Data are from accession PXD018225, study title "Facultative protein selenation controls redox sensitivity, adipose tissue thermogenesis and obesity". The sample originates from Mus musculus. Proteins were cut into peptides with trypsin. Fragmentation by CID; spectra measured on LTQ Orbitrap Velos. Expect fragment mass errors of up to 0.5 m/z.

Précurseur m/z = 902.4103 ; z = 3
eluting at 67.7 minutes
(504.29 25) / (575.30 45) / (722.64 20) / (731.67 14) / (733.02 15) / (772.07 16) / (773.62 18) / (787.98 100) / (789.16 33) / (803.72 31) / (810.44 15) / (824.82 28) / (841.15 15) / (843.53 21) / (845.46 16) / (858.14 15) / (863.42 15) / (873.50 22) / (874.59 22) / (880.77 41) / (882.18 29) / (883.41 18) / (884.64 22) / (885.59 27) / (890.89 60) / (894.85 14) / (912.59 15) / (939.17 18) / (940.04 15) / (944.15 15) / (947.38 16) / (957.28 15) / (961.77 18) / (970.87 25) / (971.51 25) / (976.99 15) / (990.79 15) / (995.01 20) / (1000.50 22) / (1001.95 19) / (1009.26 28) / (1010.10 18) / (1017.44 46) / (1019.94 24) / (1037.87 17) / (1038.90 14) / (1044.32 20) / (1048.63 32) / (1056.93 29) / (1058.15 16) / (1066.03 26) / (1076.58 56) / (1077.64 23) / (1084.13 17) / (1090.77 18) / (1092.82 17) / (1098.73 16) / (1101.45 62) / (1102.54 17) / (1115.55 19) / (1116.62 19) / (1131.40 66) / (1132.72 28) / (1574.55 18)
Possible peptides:
  [TMT6plex]-EGIC[Nethylmaleimide]GSC[Nethylmaleimide]AM[Oxidation]NINGGNTLAC[Nethylmaleimide]TR - 0.90
Intensity explained: 30%
Backbone bonds with an ion: 6 of 20
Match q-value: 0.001
Protein match: Succinate dehydrogenase [ubiquinone] iron-sulfur subunit, mitochondrial (Sdhb, Q9CQA3)
Neutral mass: 2704.209 Da
Labelled peaks: 504.29 (y3), 575.30 (y4), 1017.44 (y9), 1131.40 (y10), 731.67 (b10^2+), 1574.55 (b11), 787.98 (b11^2+), 1009.26 (b16^2+), 1066.03 (b17^2+), 1101.45 (b18^2+), 873.50 (b13^2+ or a6), 1000.50 (b16-H2O^2+ or y9-NH3)